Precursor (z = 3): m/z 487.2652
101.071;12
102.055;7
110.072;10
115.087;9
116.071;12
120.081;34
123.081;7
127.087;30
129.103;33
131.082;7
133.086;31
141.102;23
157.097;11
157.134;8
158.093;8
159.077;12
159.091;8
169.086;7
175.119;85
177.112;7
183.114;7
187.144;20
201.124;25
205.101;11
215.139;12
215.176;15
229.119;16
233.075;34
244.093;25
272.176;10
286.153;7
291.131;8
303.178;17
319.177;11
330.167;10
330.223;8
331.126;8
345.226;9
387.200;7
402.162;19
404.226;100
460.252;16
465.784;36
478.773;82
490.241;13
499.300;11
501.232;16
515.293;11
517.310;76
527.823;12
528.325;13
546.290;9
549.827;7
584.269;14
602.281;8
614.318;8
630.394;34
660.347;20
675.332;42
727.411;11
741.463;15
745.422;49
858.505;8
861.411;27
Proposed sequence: ASDQVTIDLLTQR (0.99)
Mods: none
Theoretical neutral mass: 1458.7678 Da
Precursor error: +4.1 ppm
Explained intensity: 41%
Cleavages seen: 10 of 12
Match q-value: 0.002
From protein: Ferritin/DPS domain-containing protein (NITINOP_1435, A0A0S4KTB6)
Protein positions: 142-154
Protein's organism: Candidatus Nitrospira
Interpreted peaks: y3 at 404.226, y1 at 175.119, y4 at 517.310, y6 at 745.422, y5 at 630.394, b4 at 402.162, y2 at 303.178, b5 at 501.232, b6-H2O at 584.269, b2 at 159.077, imm Q at 101.071, y6-H2O at 727.411, y4-H2O at 499.300, internal-TID at 330.167, y7 at 858.505, b6 at 602.281, internal-SDQ at 331.126, y1-NH3 at 158.093, y3-NH3 at 387.200, y2-NH3 at 286.153, a2 at 131.082

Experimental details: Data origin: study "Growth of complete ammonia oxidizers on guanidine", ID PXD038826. Material from Candidatus Nitrospira inopinata was analysed. Protease used: trypsin. Data were collected with HCD fragmentation on Q Exactive HF.